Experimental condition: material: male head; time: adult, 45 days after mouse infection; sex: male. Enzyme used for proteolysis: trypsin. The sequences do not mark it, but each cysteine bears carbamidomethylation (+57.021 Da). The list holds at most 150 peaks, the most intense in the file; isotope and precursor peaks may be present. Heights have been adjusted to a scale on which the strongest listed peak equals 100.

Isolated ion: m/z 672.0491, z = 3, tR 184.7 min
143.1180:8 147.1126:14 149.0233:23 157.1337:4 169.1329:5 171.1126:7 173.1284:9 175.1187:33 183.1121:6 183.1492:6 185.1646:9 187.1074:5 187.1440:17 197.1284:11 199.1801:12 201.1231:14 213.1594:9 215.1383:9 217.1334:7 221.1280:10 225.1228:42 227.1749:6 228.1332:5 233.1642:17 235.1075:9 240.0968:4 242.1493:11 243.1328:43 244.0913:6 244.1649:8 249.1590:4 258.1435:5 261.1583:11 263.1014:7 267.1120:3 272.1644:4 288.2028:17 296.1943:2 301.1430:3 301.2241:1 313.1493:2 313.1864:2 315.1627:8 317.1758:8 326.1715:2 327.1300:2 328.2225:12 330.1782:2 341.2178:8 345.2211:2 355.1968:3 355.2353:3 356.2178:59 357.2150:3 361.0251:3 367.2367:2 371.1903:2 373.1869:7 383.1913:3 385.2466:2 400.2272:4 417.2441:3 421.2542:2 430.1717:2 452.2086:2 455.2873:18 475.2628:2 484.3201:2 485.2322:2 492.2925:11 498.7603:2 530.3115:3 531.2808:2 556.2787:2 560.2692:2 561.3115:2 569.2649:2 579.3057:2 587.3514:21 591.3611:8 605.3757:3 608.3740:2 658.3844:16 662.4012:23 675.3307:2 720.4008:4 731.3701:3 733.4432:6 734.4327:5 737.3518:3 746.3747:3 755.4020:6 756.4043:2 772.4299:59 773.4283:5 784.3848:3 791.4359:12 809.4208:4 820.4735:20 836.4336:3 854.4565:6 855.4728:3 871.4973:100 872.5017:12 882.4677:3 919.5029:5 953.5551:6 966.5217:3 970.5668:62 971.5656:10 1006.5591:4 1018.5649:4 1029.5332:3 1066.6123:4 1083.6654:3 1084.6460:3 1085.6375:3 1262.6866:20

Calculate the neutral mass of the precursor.
2013.125 Da. Working: subtract the proton mass 1.00728 from the m/z, then multiply by 3.

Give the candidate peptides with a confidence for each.
TIGLLQPDGISVSAGLAFVR (prob. 99%)

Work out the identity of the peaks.
- 175.1187: y1+
- 187.1440: a2+
- 197.1284: b2-H2O+
- 215.1383: b2+
- 244.1649: a3+
- 272.1644: b3+
- 367.2367: b4-H2O+
- 385.2466: b4+
- 421.2542: y3+
- 475.2628: y4-NH3+
- 492.2925: y4+
- 605.3757: y5+
- 608.3740: b6-H2O+
- 662.4012: y6+
- 733.4432: y7+
- 820.4735: y8+
- 1006.5591: y10+

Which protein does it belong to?
Leucine aminopeptidase 1 (D6BNU4), residues 305 to 324 (not unique: other genes encoding it, 2).